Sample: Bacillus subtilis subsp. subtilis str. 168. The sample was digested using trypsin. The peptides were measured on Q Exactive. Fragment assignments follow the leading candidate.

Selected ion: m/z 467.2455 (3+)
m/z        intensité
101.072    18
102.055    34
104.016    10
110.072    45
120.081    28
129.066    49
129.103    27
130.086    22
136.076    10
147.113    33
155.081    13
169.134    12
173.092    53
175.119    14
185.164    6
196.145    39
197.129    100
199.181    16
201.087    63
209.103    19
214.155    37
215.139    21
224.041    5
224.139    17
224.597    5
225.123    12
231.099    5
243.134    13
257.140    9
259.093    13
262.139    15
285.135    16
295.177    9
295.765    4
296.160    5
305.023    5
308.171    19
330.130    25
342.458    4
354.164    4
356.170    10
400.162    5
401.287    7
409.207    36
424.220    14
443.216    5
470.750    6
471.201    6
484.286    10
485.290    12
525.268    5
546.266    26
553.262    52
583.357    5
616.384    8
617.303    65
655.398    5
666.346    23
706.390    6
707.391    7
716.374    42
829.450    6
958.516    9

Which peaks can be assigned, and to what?
  101.072 a1
  102.055 imm E
  110.072 imm H
  120.081 imm F
  129.103 y1-H2O
  130.086 y1-NH3
  147.113 y1
  173.092 internal AE-CO
  201.087 internal AE
  209.103 internal AH
  214.155 a2
  215.139 internal EI-CO
  224.139 b2-H2O
  225.123 b2-NH3
  231.099 internal EE-CO
  243.134 internal EI
  257.140 internal HF-CO
  259.093 internal EE
  262.139 y2
  285.135 internal HF
  295.177 b3-H2O
  296.160 b3-NH3
  308.171 internal VAH
  330.130 internal AEE
  356.170 internal AHF
  400.162 internal HFD
  409.207 y3
  424.220 b4-H2O
  443.216 internal IAEE
  470.750 y8-H2O 2+
  471.201 internal AHFD
  546.266 y4
  553.262 b5-H2O
  617.303 y5
  666.346 b6-H2O
  716.374 y6
  829.450 y7

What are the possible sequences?
QIAEEIVAHFDK (99%)

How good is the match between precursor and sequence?
The calculated value is m/z 467.2454, and the resulting error is +0.2 ppm.

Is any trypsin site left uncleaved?
Missed cleavages: none.

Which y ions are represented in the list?
y1, y2, y3, y4, y5, y6 and y7.